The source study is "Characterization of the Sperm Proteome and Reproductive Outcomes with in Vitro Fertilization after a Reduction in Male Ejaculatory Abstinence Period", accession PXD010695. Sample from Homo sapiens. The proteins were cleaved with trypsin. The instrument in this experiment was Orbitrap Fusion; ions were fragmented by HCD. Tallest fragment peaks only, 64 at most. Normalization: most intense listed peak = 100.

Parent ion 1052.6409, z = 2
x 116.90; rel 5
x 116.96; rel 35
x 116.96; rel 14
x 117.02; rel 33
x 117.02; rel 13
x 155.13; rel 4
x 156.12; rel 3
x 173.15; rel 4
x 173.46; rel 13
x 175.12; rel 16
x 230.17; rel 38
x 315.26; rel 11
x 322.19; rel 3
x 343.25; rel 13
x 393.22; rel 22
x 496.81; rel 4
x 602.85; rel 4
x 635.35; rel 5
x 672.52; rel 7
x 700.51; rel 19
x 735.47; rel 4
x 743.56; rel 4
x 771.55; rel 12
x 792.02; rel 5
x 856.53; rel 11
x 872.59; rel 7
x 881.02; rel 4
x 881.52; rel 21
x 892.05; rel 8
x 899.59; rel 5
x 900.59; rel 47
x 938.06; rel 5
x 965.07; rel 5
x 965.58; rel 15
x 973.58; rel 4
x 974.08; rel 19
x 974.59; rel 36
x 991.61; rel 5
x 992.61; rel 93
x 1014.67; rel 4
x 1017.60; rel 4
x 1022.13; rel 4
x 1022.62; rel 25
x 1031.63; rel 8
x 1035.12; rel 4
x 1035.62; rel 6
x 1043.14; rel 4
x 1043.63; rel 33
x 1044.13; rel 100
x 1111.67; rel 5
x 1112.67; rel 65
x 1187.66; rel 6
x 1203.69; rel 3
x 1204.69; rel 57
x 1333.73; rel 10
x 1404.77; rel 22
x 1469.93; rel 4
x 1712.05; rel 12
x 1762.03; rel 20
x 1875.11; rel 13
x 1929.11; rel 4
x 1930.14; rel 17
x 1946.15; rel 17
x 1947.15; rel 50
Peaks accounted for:
y1 +R 175.12
y2 +F 322.19
y3 +A 393.22
y5 +IE 635.35
y6 +K(tmt) 992.61
y6^2+ 496.81
y8 +PD 1204.69
y8^2+ 602.85
y9 +E 1333.73
y10 +A 1404.77
y11 +K(tmt) 1762.03
y11^2+ 881.52
b1 +(tmt)-I 343.25
b2 +K(tmt) 700.51
b3 +A 771.55
b4 +E 900.59
b6 +PD 1112.67
b7 +K(tmt) 1469.93
b7^2+ 735.47
b8^2+ +I 792.02
b9 +E 1712.05
b9^2+ 856.53
b10^2+ +A 892.05
b11^2+ +F 965.58
y8-17 1187.66
a1 315.26
a2 672.52
a3 743.56
a4 872.59
precursor-18^2+ 1043.63
precursor-17^2+ 1044.13
whole tag 230.17
Top candidate: (tmt)-IK(tmt)AEPDK(tmt)IEAFR
Confidence in the match: high, 99%
Mods: a TMT 6/10/11-plex tag on the N-terminus, a TMT 6/10/11-plex tag on K2 and a TMT 6/10/11-plex tag on K7
Chemical formula: C88[13C]12H165N20[15N]3O25
Calculated mass: 2103.2661 Da
Precursor error: +0.6 ppm
Share of listed intensity explained: 65%
Backbone bonds with an ion: 10 of 11
Precursor neutral mass: 2103.267 Da
Order not shown by the fragments: P5-D6